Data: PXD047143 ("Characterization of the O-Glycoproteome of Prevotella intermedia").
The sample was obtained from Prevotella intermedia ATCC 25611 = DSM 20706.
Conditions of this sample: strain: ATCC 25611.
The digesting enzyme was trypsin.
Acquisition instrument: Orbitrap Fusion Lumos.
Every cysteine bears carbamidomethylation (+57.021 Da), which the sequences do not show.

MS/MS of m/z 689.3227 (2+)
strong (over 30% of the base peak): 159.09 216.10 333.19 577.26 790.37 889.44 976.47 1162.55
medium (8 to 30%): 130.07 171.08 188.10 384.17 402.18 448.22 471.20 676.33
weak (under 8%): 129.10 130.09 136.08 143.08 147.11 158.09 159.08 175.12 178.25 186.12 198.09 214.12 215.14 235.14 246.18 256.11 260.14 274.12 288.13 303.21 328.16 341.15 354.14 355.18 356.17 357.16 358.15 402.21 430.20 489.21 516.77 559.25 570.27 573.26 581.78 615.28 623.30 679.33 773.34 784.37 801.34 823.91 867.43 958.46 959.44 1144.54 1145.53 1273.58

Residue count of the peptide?
Residue count: 12.

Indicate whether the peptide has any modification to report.
Yes, it bears deamidation on N9.

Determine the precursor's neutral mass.
Neutral mass = 2 × (m/z − 1.00728) = 1376.631 Da.

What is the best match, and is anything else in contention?
NTWSVNVEN(deam)GTR
Reliability: near certain, 99%

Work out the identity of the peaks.
mz,ion
158.09,y1-NH3
159.08,internal GT
159.09,W immonium
175.12,y1
186.12,internal VN-CO
188.10,a2
198.09,b2-H2O
214.12,internal VN
216.10,b2
256.11,internal WS-H2O
260.14,internal TW-CO
274.12,internal WS
288.13,internal TW
333.19,y3
384.17,b3-H2O
402.18,b3
430.20,y4-H2O
448.22,y4
471.20,b4-H2O
489.21,b4
559.25,y5-H2O
570.27,b5-H2O
573.26,y10-NH3++
577.26,y5
581.78,y10++
623.30,y11-H2O++
676.33,y6
773.34,y7-NH3
784.37,b7-NH3
790.37,y7
889.44,y8
958.46,y9-H2O
959.44,y9-NH3
976.47,y9
1144.54,y10-H2O
1162.55,y10

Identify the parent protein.
S9 family peptidase (CLI71_08980, A0A2A6EE75), residues 408 to 419; it is shared, with other genes numbering 13.

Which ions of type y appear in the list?
y1, y3, y4, y5, y6, y7, y8, y9 and y10.